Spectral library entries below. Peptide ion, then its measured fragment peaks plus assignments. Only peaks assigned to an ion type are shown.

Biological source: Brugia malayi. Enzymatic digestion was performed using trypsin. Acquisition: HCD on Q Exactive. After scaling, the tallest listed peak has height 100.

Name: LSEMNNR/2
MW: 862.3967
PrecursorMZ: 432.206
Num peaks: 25
102.0551 13 imm(E)
104.0528 16 imm(M)
112.0868 11 imm(R-NH3)
158.0920 18 y(1)-NH3
173.1279 44 a(2)
175.1183 27 y(1)
183.1122 16 b(2)-H2O
189.0865 16 internal SE-CO
199.0708 7 internal SE-H2O
201.1231 19 b(2)
217.0813 17 internal SE
246.0896 5 internal MN
272.1350 12 y(2)-NH3
289.1613 10 y(2)
312.1542 8 b(3)-H2O
386.1768 13 y(3)-NH3
403.2039 22 y(3)
423.1993 3 parent-H2O++
517.2162 3 y(4)-NH3
534.2437 49 y(4)
645.2752 9 y(5)-H2O
646.2617 3 y(5)-NH3
663.2855 64 y(5)
732.3035 12 y(6)-H2O
750.3176 100 y(6)
Confidence: 99%

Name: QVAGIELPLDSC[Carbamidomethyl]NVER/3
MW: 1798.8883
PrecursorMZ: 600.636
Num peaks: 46
101.0708 18 a(1)
102.0549 22 imm(E)
129.0654 11 internal AG
133.0424 14 imm(C(cam))
143.1172 26 internal VA-CO
158.0917 14 y(1)-NH3
171.1120 18 internal VA
175.1182 59 y(1)
183.1484 65 internal LP-CO
200.1384 37 a(2)
210.1227 13 b(2)-H2O
211.1430 24 internal LP
215.1383 15 internal IE-CO
228.1335 19 b(2)
242.1486 19 internal AGI
243.1329 17 internal IE
248.0694 10 internal SC[Carbamidomethyl]
281.1592 10 b(3)-H2O
282.1433 27 b(3)-NH3
299.1694 11 b(3)
300.1530 12 internal GIE
304.1601 18 y(2)
326.1693 44 internal PLD
338.1806 20 b(4)-H2O
339.1651 23 b(4)-NH3
341.2159 10 internal VAGI
371.1908 19 internal AGIE
403.2276 12 y(3)
451.2642 12 b(5)-H2O
452.2465 17 b(5)-NH3
469.2733 12 b(5)
517.2708 25 y(4)
536.2460 15 y(9)-H2O++
545.2508 76 y(9)++
580.3058 36 b(6)-H2O
581.2884 16 b(6)-NH3
598.3167 37 b(6)
677.2999 18 y(5)
693.3904 23 b(7)-H2O
711.3994 37 b(7)
764.3313 66 y(6)
861.3481 12 y(7)-H2O
862.3350 9 y(7)-NH3
879.3583 100 y(7)
992.4425 35 y(8)
1089.4948 40 y(9)
Confidence: 99%

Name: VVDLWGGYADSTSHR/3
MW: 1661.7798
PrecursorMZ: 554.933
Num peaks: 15
110.0710 77 imm(H)
136.0751 64 imm(Y)
159.0908 100 imm(W)
171.1482 86 a(2)
175.1183 39 y(1)
199.1431 56 b(2)
314.1702 16 b(3)
525.7319 17 y(10)++
587.2856 16 y(5)
618.7679 15 y(11)++
732.8240 58 y(13)++
773.3486 22 y(7)
936.4067 12 y(8)
1033.4351 12 y(10)-NH3
1050.4523 16 y(10)
Confidence: 99%

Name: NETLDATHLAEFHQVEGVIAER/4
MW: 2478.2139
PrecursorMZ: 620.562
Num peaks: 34
101.0709 15 imm(Q)
102.0549 18 imm(E)
110.0711 100 imm(H)
120.0805 44 imm(F)
157.1329 8 internal LA-CO
173.0914 6 internal AT
175.1183 26 y(1)
185.1279 8 internal LA
187.0706 6 internal DA
187.1434 22 internal TL-CO
197.1279 5 internal TL-H2O
201.1226 7 internal LD-CO
215.1381 5 internal TL
216.0970 23 a(2)
226.0815 12 b(2)-H2O
229.1171 8 internal LD
239.1125 6 internal TH
244.0916 15 b(2)
266.1237 5 internal HQ
286.1385 6 internal VEG
375.1974 15 y(3)
425.1759 5 internal DATH
488.2800 14 y(4)
644.3696 17 y(6)
674.6697 6 y(18)+++
675.0027 9 y(18)+++ isotope
712.3633 6 y(19)+++
742.8741 6 y(13)++
746.0470 17 y(20)+++
746.3813 30 y(20)+++ isotope
773.4098 19 y(7)
872.4786 16 y(8)
983.5088 6 y(9)-NH3
1000.5390 11 y(9)
Confidence: 99%